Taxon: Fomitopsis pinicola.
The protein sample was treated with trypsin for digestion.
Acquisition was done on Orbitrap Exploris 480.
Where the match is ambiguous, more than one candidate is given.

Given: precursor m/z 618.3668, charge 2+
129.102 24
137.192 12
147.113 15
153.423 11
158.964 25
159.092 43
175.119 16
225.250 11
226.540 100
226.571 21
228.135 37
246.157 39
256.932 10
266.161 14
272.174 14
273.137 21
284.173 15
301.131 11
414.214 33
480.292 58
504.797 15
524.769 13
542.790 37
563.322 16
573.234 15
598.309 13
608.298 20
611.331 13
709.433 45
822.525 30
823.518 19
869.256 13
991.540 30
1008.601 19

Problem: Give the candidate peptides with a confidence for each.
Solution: INWITKPVHK
Probability: 99%
Lower-ranked matches: none close

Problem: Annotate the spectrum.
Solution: y1-18 129.102 | y1 147.113 | imm(W) 159.092 | b2 228.135 | y2-18 266.161 | y2 284.173 | b3 414.214 | y4 480.292 | y8^2 504.797 | y6 709.433 | y7 822.525 | y8 1008.601

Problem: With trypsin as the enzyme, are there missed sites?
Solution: There are none.

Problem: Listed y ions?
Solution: y1, y2, y4, y6, y7 and y8.

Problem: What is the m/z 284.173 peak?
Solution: That's y2 at m/z 284.173, in other words the last 2 residues (HK), charge 1+.

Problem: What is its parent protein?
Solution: Ribosomal protein L15 (DAEQUDRAFT_760677, A0A165UAZ4, Daedalea quercina), residues 148 to 157; number of other genes with the same peptide: 1.